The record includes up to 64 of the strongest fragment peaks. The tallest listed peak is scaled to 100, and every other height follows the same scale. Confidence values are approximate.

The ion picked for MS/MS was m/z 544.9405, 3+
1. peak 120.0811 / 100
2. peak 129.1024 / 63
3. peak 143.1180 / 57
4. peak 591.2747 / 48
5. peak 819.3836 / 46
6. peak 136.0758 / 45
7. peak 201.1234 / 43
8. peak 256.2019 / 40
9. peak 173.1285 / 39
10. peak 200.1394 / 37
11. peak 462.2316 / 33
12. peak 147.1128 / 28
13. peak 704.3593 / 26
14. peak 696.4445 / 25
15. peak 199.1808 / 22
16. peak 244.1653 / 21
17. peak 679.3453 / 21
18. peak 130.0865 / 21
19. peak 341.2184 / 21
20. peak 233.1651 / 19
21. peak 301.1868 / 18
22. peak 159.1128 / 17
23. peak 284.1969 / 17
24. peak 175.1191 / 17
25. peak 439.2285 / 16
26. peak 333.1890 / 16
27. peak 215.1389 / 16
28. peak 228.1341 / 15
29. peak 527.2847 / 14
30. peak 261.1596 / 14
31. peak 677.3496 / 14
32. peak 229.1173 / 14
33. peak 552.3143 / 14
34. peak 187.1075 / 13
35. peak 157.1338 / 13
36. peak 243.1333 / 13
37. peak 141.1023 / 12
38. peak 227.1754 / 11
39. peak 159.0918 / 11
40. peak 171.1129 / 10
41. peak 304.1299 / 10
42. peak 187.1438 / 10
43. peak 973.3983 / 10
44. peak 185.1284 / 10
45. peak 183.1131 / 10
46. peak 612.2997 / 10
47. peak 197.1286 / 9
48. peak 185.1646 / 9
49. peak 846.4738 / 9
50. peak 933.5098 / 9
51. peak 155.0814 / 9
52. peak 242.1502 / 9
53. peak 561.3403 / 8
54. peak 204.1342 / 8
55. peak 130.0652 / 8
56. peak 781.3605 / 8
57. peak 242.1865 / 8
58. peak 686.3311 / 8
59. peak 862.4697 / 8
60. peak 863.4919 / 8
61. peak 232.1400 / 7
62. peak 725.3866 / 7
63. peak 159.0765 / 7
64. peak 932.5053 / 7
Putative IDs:
#1 [+57.0215]-ILGADTSVDLEETGR: high, 85%
#2 other: very low, 15%
Chemical formula: C67H113N19O28 | Calculated monoisotopic mass: 1631.8002 Da | Matched intensity: 29% | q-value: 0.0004 | Precursor neutral mass: 1631.800 Da
Peaks accounted for:
y1 175.1191
y2 232.1400
y3 333.1890
y4 462.2316
y5 591.2747
y6 704.3593
y7 819.3836
b1 171.1129
b2 284.1969
b3 341.2184
b5 527.2847
a1 143.1180
a2 256.2019
internal-LGA 242.1502

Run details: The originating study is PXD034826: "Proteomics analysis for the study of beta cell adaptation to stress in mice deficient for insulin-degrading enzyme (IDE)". The sample under study is from Mus musculus. Digestion protease: trypsin. The measurements were made on timsTOF. These are deconvoluted peaks, so an ion of higher charge, the precursor included, can appear at its 1+ m/z.